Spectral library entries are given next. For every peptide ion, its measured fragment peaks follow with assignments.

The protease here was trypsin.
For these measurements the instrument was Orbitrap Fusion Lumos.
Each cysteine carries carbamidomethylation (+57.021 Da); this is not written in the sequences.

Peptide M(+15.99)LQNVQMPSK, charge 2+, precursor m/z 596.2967
101.071 10 Imm-Q
104.052 2 Imm-M
110.071 4
124.112 2
129.102 12 y1-H2O
130.032 3
130.086 6 y1-NH3
141.102 4
147.112 21 y1
148.042 2
157.097 2 int(PS-CO)
169.133 27
183.113 2
185.091 4 int(PS)
197.128 5 b2-CH4SO
201.123 4
203.102 2
214.119 2 int(NV)
214.155 2 int(LQ-CO)
215.139 3
216.133 4 y2-H2O
221.128 3
225.098 2
228.134 2 int(VQ)
233.131 80 a2
234.145 14 y2
242.150 2 int(LQ)
243.109 4 int(QN)
249.123 2
261.126 15 b2
266.150 9
280.129 6
284.160 30
294.180 17
295.183 22
297.154 6
302.169 6
313.186 7 y3-H2O
325.149 5
325.187 10 b3-CH4SO
331.197 100 y3
342.177 15 int(QNV)
371.173 3 b3-H2O
377.216 3
378.220 5
389.185 18 b3
395.229 12
396.231 24
404.234 4
422.251 4
432.232 6
444.227 4 y4-H2O
451.215 4
453.205 7
457.233 4 y8-H2O++
457.727 4 y8-NH3++
462.237 35 y4
465.242 5
470.231 6 int(QNVQ)
496.276 3
497.279 15
503.227 6 b4
517.275 4
519.258 3
534.313 3
560.326 5
572.285 5 y5-H2O
573.270 16 y5-NH3
578.336 18
584.249 6
590.297 21 y5
601.278 5
602.292 12 b5
640.312 2
654.329 4
666.351 2 b6-CH4SO
689.363 16 y6
699.346 2
713.329 2 b6-NH3
724.840 10
769.356 2
780.366 2
786.376 3 y7-NH3
797.394 3 b7-CH4SO
803.237 2
803.405 43 y7
861.395 2 b7
895.456 2
897.414 4
913.450 6 y8-H2O
914.440 27 y8-NH3
931.464 36 y8
942.437 2
968.482 2
1044.550 8 y9
1054.530 40
1110.560 11
1127.587 11
1174.563 6
1351.620 15
Confidence in the match: confident, 99%

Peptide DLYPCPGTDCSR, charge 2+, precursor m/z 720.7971
115.086 5
129.102 2
133.043 3 Imm-C(cam)
136.076 37 Imm-Y
147.112 1
170.091 1
175.118 2 y1
201.123 21 a2
213.087 4
218.094 1
229.118 13 b2
230.096 18 int(PC-CO)
233.128 1 int(YP-CO)
248.160 4
258.090 27 int(PC)
261.123 1 int(YP)
279.134 2
332.160 2
347.161 1
360.155 10
361.246 2
371.157 1 int(PGTD)
387.663 1 y7-H2O++
392.178 1 b3
421.154 3 int(YPC)
422.181 9 y3
436.198 2
467.679 2 y8-H2O++
537.209 2 y4
574.290 1
638.254 2 y5
695.279 5 y6
702.388 1
732.307 1
774.324 2 y7-H2O
775.301 3 y7-NH3
792.329 100 y7
952.361 19 y8
958.402 1
959.391 1
1032.399 2 y9-NH3
1049.411 86 y9
1212.482 5 y10
1212.497 3
Confidence in the match: confident, 99%

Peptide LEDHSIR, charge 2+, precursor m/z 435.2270
102.055 4 Imm-E
110.071 32 Imm-H
112.087 3 Imm-R-NH3
113.071 1
115.086 2
116.070 2
120.080 2
129.102 1
138.066 1
154.097 17
156.076 1
157.109 1 y1-H2O
158.092 6 y1-NH3
159.113 21
166.060 1
173.128 2 int(SI-CO)
175.119 41 y1
178.133 1
182.092 19
187.108 1
197.128 2
201.123 1 int(SI)
215.139 27 a2
225.098 6 int(HS)
227.066 1
236.067 2
237.133 1
239.112 2
243.133 9 b2
247.644 5 y4-H2O++
249.099 1
253.094 11 int(DH)
267.109 8
272.134 3
288.202 8 y2
295.176 3
296.155 1
304.161 1
322.113 2 int(DHS-H2O)
324.167 5
336.130 2
340.122 3 int(DHS)
357.222 2 y3-H2O
358.161 2 b3
364.125 4 int(EDH-H2O)
375.234 32 y3
376.191 2
382.134 3 int(EDH)
417.249 9
419.204 3
424.217 3
447.230 10
451.156 3
467.226 3
469.162 2
494.289 3
495.271 5 y4-NH3
509.232 1
512.293 100 y4
528.274 4
546.289 27
558.265 3
564.237 4 b5-H2O
573.265 2
576.272 12
582.253 2 b5
592.280 1
592.285 4
609.304 22 y5-H2O
627.320 83 y5
666.317 2
678.325 1
683.346 75
689.355 21
696.331 1
720.340 10
721.323 2
738.351 52 y6-H2O
756.362 83 y6
760.395 2
766.342 2
852.430 4
Confidence in the match: probable, 85%
Alternative assignments: IEDHSIR (unlikely, 10%)

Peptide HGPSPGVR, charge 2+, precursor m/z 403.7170
102.743 5
110.071 100 Imm-H
113.999 6
121.070 6
123.805 7
129.047 7
167.093 15 a2
175.119 10 y1
184.720 8
195.088 42 b2
232.773 10
245.930 28
323.908 14
325.902 55
394.710 12 precursor-H2O++
411.233 13 y4-NH3
428.263 13 y4
515.294 10 y5
612.343 70 y6
669.364 93 y7
Confidence in the match: confident, 99%

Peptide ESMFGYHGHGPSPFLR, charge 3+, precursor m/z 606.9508
102.055 8 a1
104.045 2
104.053 28 Imm-M
110.063 2
110.071 21 Imm-H
120.081 37 Imm-F
126.055 7
127.086 2
129.102 7
136.076 7 Imm-Y
143.081 4
147.113 2
167.092 3 int(HG-CO)
169.096 2
171.076 13
175.119 21 y1
177.102 3 int(FG-CO)
181.060 4
189.087 12 a2
191.085 6 int(SM-CO)
193.096 2
195.087 10 int(HG)
199.071 17 b2-H2O
199.180 2
205.097 2 int(FG)
217.082 13 b2
217.134 2 int(PF-CO)
219.079 2 int(SM)
227.175 3
236.102 2
245.128 3 int(PF)
251.120 7
252.107 2 int(GHG)
271.175 6 y2-NH3
288.203 3 y2
290.186 8
301.128 4 int(YH)
312.100 10
314.135 5
318.180 3
319.185 3
330.111 18 b3-H2O
340.140 6
348.124 3 b3
358.150 13 int(GYH)
358.707 3 y6++
389.165 2 int(HGHG)
415.173 6 int(GYHG)
435.274 3 y3
442.221 3
461.210 2
463.265 2
477.226 6
505.219 6 int(FGYH)
515.297 4 y4-NH3
524.234 8
532.322 36 y4
534.206 4 b5-H2O
543.212 2 b10-H2O++
552.231 7
562.239 5
589.346 3
609.253 3
619.357 12 y5
625.310 3 y11-H2O++
626.250 2
671.309 8
699.299 4
716.420 33
718.336 7
727.348 6
727.855 6 y13-NH3++
728.334 2
740.891 5
756.304 3
770.445 2
773.429 73 y7
773.589 3
792.873 2 y14-H2O++
793.364 3 y14-NH3++
830.340 2
834.329 2 b7-H2O
836.399 3 y15-H2O++
910.487 47 y8
922.404 2
932.474 14
967.508 76 y9
1000.409 6
1085.411 4
1086.558 7 y10-H2O
1104.567 62 y10
1232.592 12
1267.636 16 y11
1289.613 7
1306.638 13 y12-H2O
1324.652 84 y12
1471.720 100 y13
1602.758 33 y14
1689.785 16 y15
1800.821 7
Confidence in the match: confident, 99%

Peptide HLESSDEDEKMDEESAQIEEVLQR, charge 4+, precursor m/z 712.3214
101.071 21 Imm-Q
102.055 5 Imm-E
110.071 5 Imm-H
120.081 7
129.065 3
129.102 4
131.081 1
136.075 4
147.112 3
155.081 2
159.076 1
173.092 9
175.119 11 y1
181.096 2
196.144 3
197.128 5
200.103 1
201.087 18
207.112 1
214.155 8
215.138 1
217.080 1
218.113 2
223.155 5 a2
224.138 3
225.122 1
233.164 1
240.098 3
241.081 1
242.149 6
243.132 4
245.076 3
246.155 2
251.149 11 b2
258.108 5
259.091 3
286.150 3 y2-NH3
292.130 3
301.150 2
303.176 5 y2
311.134 2
317.192 5
329.145 43
353.182 2 int(QIE-H2O)
357.250 8
362.180 3 b3-H2O
371.195 2 int(QIE)
372.188 4
380.193 2 b3
381.179 1
389.218 2
397.208 2
399.187 2
414.235 4
416.261 8 y3
431.193 2
442.228 10 int(AQIE)
460.196 2
470.332 2
476.210 2
477.223 10
499.287 1
515.329 9 y4
544.279 2
589.296 1
590.308 11
594.792 1
626.359 2 y5-H2O
644.371 13 y5
661.344 14
669.283 4 b6
748.375 28
755.404 2 y6-H2O
756.393 1 y6-NH3
773.418 25 y6
773.808 2
798.327 2 b7
799.365 1
817.389 2
818.387 2
835.407 83
837.822 2 b14++
881.844 2
886.495 15 y7
913.348 7 b8
964.463 5
980.889 1 b17++
982.475 100
997.533 4 y8-NH3
1014.560 2 y8
1020.560 1
1024.381 1 b9-H2O
1042.394 8 b9
1059.420 6
1095.557 39
1133.651 1
1205.608 14
1223.616 6
1416.554 5 b12
1743.656 2 b15-H2O
Confidence in the match: confident, 99%